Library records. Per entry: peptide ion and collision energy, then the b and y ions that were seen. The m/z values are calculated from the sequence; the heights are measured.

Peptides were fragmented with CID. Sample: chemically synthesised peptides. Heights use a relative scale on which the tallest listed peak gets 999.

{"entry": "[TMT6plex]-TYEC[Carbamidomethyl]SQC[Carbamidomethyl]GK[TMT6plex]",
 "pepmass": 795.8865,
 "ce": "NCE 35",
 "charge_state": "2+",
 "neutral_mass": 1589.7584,
 "mz_values": [331.218, 361.197, 376.276, 404.713, 433.297, 484.728, 494.281, 549.250, 593.328, 623.324, 630.781, 721.386, 783.354, 808.418, 870.386, 968.449, 998.445, 1097.492, 1158.476, 1215.497, 1260.555],
 "intensity_values": [136, 91, 409, 91, 454, 91, 182, 272, 954, 818, 182, 636, 272, 363, 227, 999, 363, 500, 182, 136, 681],
 "ann": ["b1", "y4(2+)", "y1", "y5(2+)", "y2", "y6(2+)", "b2", "y7(2+)", "y3", "b3", "y8(2+)", "y4", "b4", "y5", "b5", "y6", "b6", "y7", "b7", "b8", "y8"]}

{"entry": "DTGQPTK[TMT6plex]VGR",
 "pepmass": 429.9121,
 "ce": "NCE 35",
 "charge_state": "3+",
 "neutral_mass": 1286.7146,
 "mz_values": [175.119, 217.082, 232.140, 274.103, 331.209, 344.737, 395.261, 402.162, 443.787, 479.264, 499.215, 507.816, 528.798, 536.327, 557.309],
 "intensity_values": [70, 70, 40, 10, 30, 30, 30, 200, 999, 20, 20, 50, 40, 360, 40],
 "ann": ["y1", "b2", "y2", "b3", "y3", "y4(2+)", "y5(2+)", "b4", "y6(2+)", "b7(2+)", "b5", "y7(2+)", "b8(2+)", "y8(2+)", "b9(2+)"]}

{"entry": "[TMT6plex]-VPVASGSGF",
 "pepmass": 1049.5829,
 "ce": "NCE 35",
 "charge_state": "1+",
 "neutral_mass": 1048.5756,
 "mz_values": [329.239, 426.291, 454.193, 525.360, 596.397, 683.429, 721.352, 740.450, 827.482, 884.504],
 "intensity_values": [190, 30, 60, 290, 210, 170, 999, 120, 240, 180],
 "ann": ["b1", "b2", "y5", "b3", "b4", "b5", "y8", "b6", "b7", "b8"]}

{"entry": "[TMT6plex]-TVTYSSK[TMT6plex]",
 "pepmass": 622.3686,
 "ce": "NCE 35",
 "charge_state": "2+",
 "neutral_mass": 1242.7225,
 "mz_values": [331.218, 357.205, 376.276, 430.286, 457.263, 463.308, 531.334, 550.340, 694.397, 713.403, 781.429, 814.451, 868.461, 913.519],
 "intensity_values": [420, 20, 500, 509, 30, 290, 370, 549, 240, 490, 240, 999, 160, 529],
 "ann": ["b1", "y4(2+)", "y1", "b2", "y6(2+)", "y2", "b3", "y3", "b4", "y4", "b5", "y5", "b6", "y6"]}

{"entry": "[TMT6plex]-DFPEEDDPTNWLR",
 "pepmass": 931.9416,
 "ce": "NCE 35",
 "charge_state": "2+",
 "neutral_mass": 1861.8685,
 "mz_values": [345.197, 474.282, 492.266, 589.318, 718.361, 759.847, 786.426, 847.404, 901.453, 962.430, 1016.480, 1077.457, 1145.522, 1274.565, 1275.558, 1371.618, 1389.601, 1518.686, 1575.680, 1688.764],
 "intensity_values": [90, 10, 80, 50, 50, 10, 999, 50, 170, 180, 30, 699, 30, 10, 10, 80, 20, 50, 20, 20],
 "ann": ["b1", "y3", "b2", "b3", "b4", "y12(2+)", "y6", "b5", "y7", "b6", "y8", "b7", "y9", "y10", "b9", "y11", "b10", "y12", "b11", "b12"]}

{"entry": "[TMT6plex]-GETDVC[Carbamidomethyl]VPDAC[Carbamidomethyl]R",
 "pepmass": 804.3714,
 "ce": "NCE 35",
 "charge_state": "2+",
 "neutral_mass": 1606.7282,
 "mz_values": [287.192, 335.150, 406.187, 416.234, 517.282, 521.214, 618.266, 632.309, 717.335, 731.377, 877.365, 891.408, 976.434, 990.476, 1087.529, 1091.461, 1192.509, 1202.556, 1273.593, 1321.551, 1433.624],
 "intensity_values": [30, 10, 659, 140, 60, 10, 270, 999, 70, 160, 120, 350, 779, 480, 10, 60, 120, 639, 30, 20, 50],
 "ann": ["b1", "y2", "y3", "b2", "b3", "y4", "y5", "b4", "y6", "b5", "y7", "b6", "y8", "b7", "b8", "y9", "y10", "b9", "b10", "y11", "b11"]}